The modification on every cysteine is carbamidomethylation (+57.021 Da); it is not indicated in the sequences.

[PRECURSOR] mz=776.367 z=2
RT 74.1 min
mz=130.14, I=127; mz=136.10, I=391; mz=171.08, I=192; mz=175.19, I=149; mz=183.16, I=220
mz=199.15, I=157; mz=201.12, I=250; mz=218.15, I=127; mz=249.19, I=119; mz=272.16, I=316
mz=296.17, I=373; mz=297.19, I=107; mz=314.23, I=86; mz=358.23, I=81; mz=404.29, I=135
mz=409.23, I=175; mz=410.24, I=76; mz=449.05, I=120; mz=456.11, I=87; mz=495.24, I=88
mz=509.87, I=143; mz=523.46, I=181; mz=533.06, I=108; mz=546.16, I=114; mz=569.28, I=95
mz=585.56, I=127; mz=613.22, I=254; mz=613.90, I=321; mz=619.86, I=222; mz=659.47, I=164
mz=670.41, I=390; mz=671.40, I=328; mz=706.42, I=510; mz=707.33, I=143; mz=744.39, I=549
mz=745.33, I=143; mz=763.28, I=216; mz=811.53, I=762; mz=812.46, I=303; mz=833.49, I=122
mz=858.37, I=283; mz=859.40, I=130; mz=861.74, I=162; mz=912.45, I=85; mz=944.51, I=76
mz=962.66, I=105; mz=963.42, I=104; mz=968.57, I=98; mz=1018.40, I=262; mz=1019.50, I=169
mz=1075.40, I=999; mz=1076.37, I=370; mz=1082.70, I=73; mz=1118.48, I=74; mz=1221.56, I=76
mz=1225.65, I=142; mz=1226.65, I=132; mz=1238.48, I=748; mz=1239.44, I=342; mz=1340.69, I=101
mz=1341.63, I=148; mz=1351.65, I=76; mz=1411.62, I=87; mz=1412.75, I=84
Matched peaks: 218.15 -> y2, 404.29 -> y3, 744.39 -> y6, 858.37 -> y7, 1018.40 -> y8, 509.87 -> y8(2+), 1075.40 -> y9, 1238.48 -> y10, 619.86 -> y10(2+), 1351.65 -> y11, 201.12 -> b2, 314.23 -> b3, 130.14 -> y1-NH3, 1221.56 -> y10-NH3, 183.16 -> b2-H2O, 296.17 -> b3-H2O, 136.10 -> imm Y, 745.33 -> y6 13C, 859.40 -> y7 13C, 1076.37 -> y9 13C, 1239.44 -> y10 13C
Proposed sequence: LSIYGCNPNEWAK
Est. probability: 99%
Elemental formula: C69H102N18O21S
Protein match: AMP deaminase (ampd1, Q6P3G5)
Residues: 397-409
Stretches of unproven order: L1-S2, P8-E10, A12-K13

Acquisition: The analysed material came from Danio rerio. Recorded for this sample: material: extracellular vesicles. Peptides were produced with trypsin as the protease. Measured on LTQ Orbitrap (HCD). Fragment m/z values are accurate only to about 0.5.